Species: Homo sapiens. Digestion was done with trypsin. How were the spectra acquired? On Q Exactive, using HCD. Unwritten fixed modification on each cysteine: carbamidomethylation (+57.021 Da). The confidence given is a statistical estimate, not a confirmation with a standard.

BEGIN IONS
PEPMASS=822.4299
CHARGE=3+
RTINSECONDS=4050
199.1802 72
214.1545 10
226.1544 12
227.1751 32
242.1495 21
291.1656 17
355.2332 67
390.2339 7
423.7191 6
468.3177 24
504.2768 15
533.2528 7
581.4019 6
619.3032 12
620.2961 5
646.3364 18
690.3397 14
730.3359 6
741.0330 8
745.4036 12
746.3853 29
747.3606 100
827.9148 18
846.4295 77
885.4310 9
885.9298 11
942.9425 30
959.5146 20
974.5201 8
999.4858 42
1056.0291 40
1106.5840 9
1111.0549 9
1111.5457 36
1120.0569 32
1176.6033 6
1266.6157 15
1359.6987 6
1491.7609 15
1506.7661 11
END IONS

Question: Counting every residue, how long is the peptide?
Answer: Its length is 22 residues.

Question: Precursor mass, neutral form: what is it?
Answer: It comes to 2464.268 Da, via (m/z − 1.00728) × 3.

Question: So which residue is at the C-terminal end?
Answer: Lysine [K].

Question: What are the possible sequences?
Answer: IIQLLDDYPKCFIVGADNVGSK (very strong, 99%)

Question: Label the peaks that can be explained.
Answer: 747.3606 y8, 846.4295 y9, 199.1802 a2, 355.2332 b3, 999.4858 y18^2, 1056.0291 y19^2, 1111.5457 y20-17^2, 227.1751 b2, 1120.0569 y20^2, 942.9425 y17^2, 746.3853 y14^2, 468.3177 b4, 242.1495 internal IQ, 959.5146 y10, 646.3364 internal PKCFI, 827.9148 y15^2, 291.1656 y3, 1491.7609 y14, 1266.6157 y12, 504.2768 y5, 690.3397 y7, 619.3032 y6, 226.1544 internal PK, 745.4036 internal PKCFIV, 885.9298 y16^2 isotope, 1506.7661 b12, 214.1545 internal IQ-28, 1106.5840 y11, 885.4310 y16^2, 1111.0549 y20-18^2, 974.5201 b8, 533.2528 internal PKCF, 390.2339 y4, 581.4019 b5, 1176.6033 y21^2, 730.3359 y8-17, 423.7191 y9^2, 1359.6987 b11

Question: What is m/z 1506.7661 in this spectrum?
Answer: What appears at m/z 1506.7661 is b12, namely the first 12 residues (IIQLLDDYPKCF), charge 1+.

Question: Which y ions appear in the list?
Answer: y3, y4, y5, y6, y7, y8, y9, y10, y11, y12, y14, y15, y16, y17, y18, y19, y20 and y21.

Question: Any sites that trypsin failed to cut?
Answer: Missed cleavages: 1; C-terminal to K10.